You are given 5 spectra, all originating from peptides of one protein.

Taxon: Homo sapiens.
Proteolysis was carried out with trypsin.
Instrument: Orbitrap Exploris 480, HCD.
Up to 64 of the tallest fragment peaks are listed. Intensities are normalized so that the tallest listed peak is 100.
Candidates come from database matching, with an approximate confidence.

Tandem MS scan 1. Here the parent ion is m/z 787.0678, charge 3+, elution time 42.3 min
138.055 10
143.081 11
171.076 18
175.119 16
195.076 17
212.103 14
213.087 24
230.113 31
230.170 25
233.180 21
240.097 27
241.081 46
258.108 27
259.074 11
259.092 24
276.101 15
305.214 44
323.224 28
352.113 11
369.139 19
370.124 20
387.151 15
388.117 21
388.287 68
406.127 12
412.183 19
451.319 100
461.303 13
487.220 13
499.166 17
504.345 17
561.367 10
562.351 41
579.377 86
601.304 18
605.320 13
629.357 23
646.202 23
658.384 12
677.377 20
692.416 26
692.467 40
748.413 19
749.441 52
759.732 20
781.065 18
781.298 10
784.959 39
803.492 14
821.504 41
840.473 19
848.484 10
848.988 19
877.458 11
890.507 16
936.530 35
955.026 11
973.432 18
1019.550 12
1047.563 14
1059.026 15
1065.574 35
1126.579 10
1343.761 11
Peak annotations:
m/z 451.319: y1 +K(tmtpro)
m/z 579.377: y2 +Q
m/z 692.467: y3 +L
m/z 821.504: y4 +E
m/z 936.530: y5 +D
m/z 1065.574: y6 +E
m/z 749.441: y7++ +K(tmtpro)
m/z 784.959: y8++ +A
m/z 848.988: y9++ +Q
m/z 258.108: b2 +QE
m/z 387.151: b3 +E
m/z 561.367: y2-H2O
m/z 562.351: y2-NH3
m/z 803.492: y4-H2O
m/z 1047.563: y6-H2O
m/z 840.473: y9-NH3++
m/z 240.097: b2-H2O
m/z 241.081: b2-NH3
m/z 369.139: b3-H2O
m/z 370.124: b3-NH3
m/z 499.166: b4-NH3
m/z 646.202: b5-NH3
m/z 230.113: a2
m/z 781.065: precursor-H2O+++
m/z 259.092: EE internal
m/z 276.101: M(ox)Q internal
m/z 388.117: EEM(ox)-H2O internal
m/z 406.127: EEM(ox) internal
m/z 504.345: AK(tmtpro) internal
m/z 677.377: K(tmtpro)ED internal
m/z 748.413: AK(tmtpro)ED internal
m/z 305.214: intact tag
What it could be:
1) QEEEM(ox)QAK(tmtpro)EDELQK(tmtpro) (confidence 99%)

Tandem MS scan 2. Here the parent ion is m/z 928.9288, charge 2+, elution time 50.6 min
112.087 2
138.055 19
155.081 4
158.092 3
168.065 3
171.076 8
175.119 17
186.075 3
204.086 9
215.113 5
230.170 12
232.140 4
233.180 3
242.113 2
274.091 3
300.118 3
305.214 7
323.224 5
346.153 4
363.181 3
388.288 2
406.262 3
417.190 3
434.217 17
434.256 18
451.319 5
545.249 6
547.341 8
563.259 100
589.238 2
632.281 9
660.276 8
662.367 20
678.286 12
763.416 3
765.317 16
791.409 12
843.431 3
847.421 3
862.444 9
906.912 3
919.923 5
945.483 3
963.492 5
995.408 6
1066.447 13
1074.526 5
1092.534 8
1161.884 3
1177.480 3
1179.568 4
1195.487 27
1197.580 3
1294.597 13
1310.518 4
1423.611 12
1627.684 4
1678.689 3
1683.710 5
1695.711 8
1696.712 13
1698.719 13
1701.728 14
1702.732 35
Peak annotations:
m/z 175.119: y1 +R
m/z 232.140: y2 +G
m/z 363.181: y3 +M
m/z 434.217: y4 +A
m/z 563.259: y5 +E
m/z 678.286: y6 +N(deam)
m/z 765.317: y7 +S
m/z 995.408: y9 +TE
m/z 1066.447: y10 +A
m/z 1195.487: y11 +E
m/z 1310.518: y12 +D
m/z 434.256: b1 +(tmtpro)-E
m/z 547.341: b2 +L
m/z 662.367: b3 +D
m/z 791.409: b4 +E
m/z 862.444: b5 +A
m/z 963.492: b6 +T
m/z 1092.534: b7 +E
m/z 1179.568: b8 +S
m/z 1294.597: b9 +N(deam)
m/z 158.092: y1-NH3
m/z 215.113: y2-NH3
m/z 346.153: y3-NH3
m/z 417.190: y4-NH3
m/z 545.249: y5-H2O
m/z 660.276: y6-H2O
m/z 1177.480: y11-H2O
m/z 589.238: y11-H2O++
m/z 945.483: b6-H2O
m/z 1074.526: b7-H2O
m/z 406.262: a1
m/z 763.416: a4
m/z 919.923: precursor-H2O++
m/z 112.087: Imm-R-NH3
m/z 305.214: intact tag
What it could be:
1) (tmtpro)-ELDEATESN(deam)EAMGR (confidence 99%)

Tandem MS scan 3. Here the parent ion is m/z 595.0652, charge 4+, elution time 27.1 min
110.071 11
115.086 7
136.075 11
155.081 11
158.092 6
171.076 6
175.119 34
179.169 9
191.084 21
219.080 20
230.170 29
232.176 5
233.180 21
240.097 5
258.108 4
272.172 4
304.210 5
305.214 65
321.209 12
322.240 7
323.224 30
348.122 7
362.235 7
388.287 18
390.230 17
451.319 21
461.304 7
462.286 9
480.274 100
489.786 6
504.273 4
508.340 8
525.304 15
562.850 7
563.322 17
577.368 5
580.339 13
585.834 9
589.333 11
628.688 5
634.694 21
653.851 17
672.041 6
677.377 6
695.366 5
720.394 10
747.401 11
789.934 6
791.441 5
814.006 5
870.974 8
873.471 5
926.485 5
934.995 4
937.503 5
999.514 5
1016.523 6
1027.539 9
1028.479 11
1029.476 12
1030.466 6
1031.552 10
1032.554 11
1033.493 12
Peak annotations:
m/z 175.119: y1 +R
m/z 489.786: y6++
m/z 525.304: y7++ +A
m/z 589.333: y8++ +Q
m/z 653.851: y9++ +E
m/z 580.339: y10+++ +K(tmtpro)
m/z 634.694: y11+++ +Y
m/z 677.377: y12+++ +Q
m/z 720.394: y13+++ +E
m/z 219.080: b2 +M(ox)A
m/z 348.122: b3 +E
m/z 158.092: y1-NH3
m/z 155.081: b2-CH4SO
m/z 191.084: a2
m/z 136.075: Imm-Y
m/z 305.214: intact tag
What it could be:
1) M(ox)AEQYK(tmtpro)EQAEK(tmtpro)GNAR (confidence 99%)

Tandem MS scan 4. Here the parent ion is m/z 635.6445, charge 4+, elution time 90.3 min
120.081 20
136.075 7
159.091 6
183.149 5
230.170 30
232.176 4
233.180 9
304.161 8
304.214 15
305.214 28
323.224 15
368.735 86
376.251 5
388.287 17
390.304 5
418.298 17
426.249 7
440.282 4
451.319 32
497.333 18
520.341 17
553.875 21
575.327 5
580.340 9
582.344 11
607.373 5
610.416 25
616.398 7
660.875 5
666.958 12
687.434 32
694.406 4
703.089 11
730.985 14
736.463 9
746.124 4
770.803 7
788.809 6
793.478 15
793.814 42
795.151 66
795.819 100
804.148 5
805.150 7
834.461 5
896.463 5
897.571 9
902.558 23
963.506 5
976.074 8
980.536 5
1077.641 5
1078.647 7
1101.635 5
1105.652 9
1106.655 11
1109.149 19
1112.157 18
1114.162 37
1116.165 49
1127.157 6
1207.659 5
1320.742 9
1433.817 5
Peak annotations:
m/z 451.319: y1 +K(tmtpro)
m/z 304.214: y2++ +R
m/z 736.463: y3 +E
m/z 368.735: y3++
m/z 426.249: y4++ +D
m/z 980.536: y5 +E
m/z 1207.659: y7 +QV
m/z 1320.742: y8 +L
m/z 660.875: y8++
m/z 1433.817: y9 +L
m/z 418.298: b1 +(tmtpro)-L
m/z 497.333: b3++ +K(tmtpro)E(me)
m/z 553.875: b4++ +I
m/z 610.416: b5++ +L
m/z 666.958: b6++ +L
m/z 730.985: b7++ +Q
m/z 902.558: b10++ +VED
m/z 834.461: y4-NH3
m/z 963.506: y5-NH3
m/z 390.304: a1
m/z 305.214: intact tag
What it could be:
1) (tmtpro)-LK(tmtpro)E(me)ILLQVEDERK(tmtpro) (confidence 90%)

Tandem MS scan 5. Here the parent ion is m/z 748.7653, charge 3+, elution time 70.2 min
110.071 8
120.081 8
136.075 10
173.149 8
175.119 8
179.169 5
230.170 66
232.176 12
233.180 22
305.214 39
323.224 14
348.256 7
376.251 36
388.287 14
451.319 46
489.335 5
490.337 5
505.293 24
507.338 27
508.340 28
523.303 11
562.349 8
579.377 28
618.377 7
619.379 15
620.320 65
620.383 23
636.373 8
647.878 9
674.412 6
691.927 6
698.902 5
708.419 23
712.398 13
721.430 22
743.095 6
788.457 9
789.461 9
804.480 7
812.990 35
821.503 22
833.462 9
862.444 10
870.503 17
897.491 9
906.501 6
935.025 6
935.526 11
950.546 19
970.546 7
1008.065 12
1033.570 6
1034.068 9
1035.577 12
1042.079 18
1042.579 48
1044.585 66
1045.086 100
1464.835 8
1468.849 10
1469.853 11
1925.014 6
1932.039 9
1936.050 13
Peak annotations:
m/z 451.319: y1 +K(tmtpro)
m/z 579.377: y2 +Q
m/z 708.419: y3 +E
m/z 821.503: y4 +L
m/z 950.546: y5 +E
m/z 691.927: y6++ +K(tmtpro)
m/z 812.990: y8++ +EL
m/z 870.503: y9++ +N(deam)
m/z 935.025: y10++ +E
m/z 376.251: b1 +(tmtpro)-A
m/z 505.293: b2 +E
m/z 620.320: b3 +N(deam)
m/z 862.444: b5 +EL
m/z 647.878: b6++ +K(tmtpro)
m/z 712.398: b7++ +E
m/z 833.462: b9++ +LE
m/z 897.491: b10++ +Q
m/z 562.349: y2-NH3
m/z 804.480: y4-NH3
m/z 348.256: a1
m/z 743.095: precursor-NH3+++
m/z 305.214: intact tag
m/z 935.526: y10++ isotope
What it could be:
1) (tmtpro)-AEN(deam)ELK(tmtpro)ELEQK(tmtpro) (confidence 99%)

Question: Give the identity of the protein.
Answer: Myosin-11 (MYH11, P35749).